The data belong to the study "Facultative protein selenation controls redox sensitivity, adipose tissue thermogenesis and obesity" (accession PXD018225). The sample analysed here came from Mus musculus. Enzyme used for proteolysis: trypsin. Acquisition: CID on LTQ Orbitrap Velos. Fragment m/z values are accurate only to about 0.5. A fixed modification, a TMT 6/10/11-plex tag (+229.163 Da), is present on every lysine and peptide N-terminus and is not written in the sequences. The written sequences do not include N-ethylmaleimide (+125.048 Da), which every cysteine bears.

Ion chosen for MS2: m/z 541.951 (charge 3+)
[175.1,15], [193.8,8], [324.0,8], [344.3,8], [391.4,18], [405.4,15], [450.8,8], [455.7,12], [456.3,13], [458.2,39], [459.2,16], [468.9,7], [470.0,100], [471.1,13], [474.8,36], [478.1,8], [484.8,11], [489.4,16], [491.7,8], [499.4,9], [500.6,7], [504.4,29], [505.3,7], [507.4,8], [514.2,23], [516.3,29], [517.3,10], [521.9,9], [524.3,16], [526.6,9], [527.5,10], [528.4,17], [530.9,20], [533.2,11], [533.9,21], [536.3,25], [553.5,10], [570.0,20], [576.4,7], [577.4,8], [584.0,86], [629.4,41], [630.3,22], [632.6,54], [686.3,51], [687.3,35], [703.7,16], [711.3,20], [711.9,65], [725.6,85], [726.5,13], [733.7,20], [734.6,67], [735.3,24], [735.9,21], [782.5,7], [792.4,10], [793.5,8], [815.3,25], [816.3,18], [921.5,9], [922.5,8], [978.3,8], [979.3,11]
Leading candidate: RFLYECPWR
Confidence: firm, 99%
Modified residues: only the fixed ones
Calculated monoisotopic mass: 1622.8231 Da
Share of listed intensity explained: 47%
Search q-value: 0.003
Precursor neutral mass: 1622.831 Da
Fragment annotation:
470.0	b5++
584.0	b6++
725.6	b8++
632.6	b7++
686.3	y4+
629.4	b3-NH3+
458.2	y3+
516.3	b2-NH3+
815.3	y5+
536.3	prec-H2O+++
630.3	b3-NH3+ iso1
459.2	y3+ iso1
175.1	y1+
405.4	b4++
533.2	b2+
517.3	b2-NH3+ iso1
193.8	b1++
978.3	y6+
324.0	b3++